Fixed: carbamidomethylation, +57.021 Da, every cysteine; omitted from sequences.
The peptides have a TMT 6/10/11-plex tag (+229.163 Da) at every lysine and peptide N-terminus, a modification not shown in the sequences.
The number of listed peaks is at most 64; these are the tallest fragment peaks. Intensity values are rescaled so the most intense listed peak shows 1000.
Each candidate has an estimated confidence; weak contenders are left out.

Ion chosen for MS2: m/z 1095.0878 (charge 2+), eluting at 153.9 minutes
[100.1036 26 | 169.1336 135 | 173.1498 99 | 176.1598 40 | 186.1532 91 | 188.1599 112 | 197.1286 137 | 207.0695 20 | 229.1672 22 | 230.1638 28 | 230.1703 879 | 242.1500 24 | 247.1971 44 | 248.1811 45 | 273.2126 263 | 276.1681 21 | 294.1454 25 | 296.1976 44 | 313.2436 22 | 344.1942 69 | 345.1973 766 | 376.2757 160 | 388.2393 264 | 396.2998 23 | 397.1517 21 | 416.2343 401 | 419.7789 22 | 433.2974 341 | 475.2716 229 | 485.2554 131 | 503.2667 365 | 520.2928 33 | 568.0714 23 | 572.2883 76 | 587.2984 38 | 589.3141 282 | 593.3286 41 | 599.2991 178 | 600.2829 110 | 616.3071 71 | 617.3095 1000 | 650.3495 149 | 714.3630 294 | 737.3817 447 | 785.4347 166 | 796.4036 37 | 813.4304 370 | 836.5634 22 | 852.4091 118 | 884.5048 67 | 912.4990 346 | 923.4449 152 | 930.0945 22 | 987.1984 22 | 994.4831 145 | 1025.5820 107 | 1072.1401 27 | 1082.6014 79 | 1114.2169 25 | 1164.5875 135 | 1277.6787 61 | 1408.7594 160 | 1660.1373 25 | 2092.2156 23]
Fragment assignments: y1 (376.2757), y2 (433.2974), y3 (593.3286), y4 (650.3495), y5 (737.3817), y6 (852.4091), y7 (923.4449), y8 (994.4831), y10 (1164.5875), y11 (1277.6787), b1 (345.1973), b2 (416.2343), b3 (503.2667), b4 (617.3095), b5 (714.3630), b6 (813.4304), b7 (912.4990), b8 (1025.5820), b9 (1082.6014), b3-H2O (485.2554), b4-H2O (599.2991), b4-NH3 (600.2829), b6-NH3 (796.4036), a2 (388.2393), a3 (475.2716), a4 (589.3141), a6 (785.4347), a7 (884.5048), internal PV-CO (169.1336), internal PV (197.1286), internal GLA (242.1500), internal PVV (296.1976), intact tag (230.1703)
Proposed peptide: DASNPVVIGLAADSGCGK
How sure: high, 99%
Monoisotopic mass: 2188.1564 Da
Precursor error: +2.1 ppm
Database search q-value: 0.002
Observed mass: 2188.161 Da
Termini: one end was not made by the enzyme

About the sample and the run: Species of origin: Emiliania huxleyi. The digest was prepared with trypsin. Peptides were fragmented with HCD and the spectra were recorded on Q Exactive HF.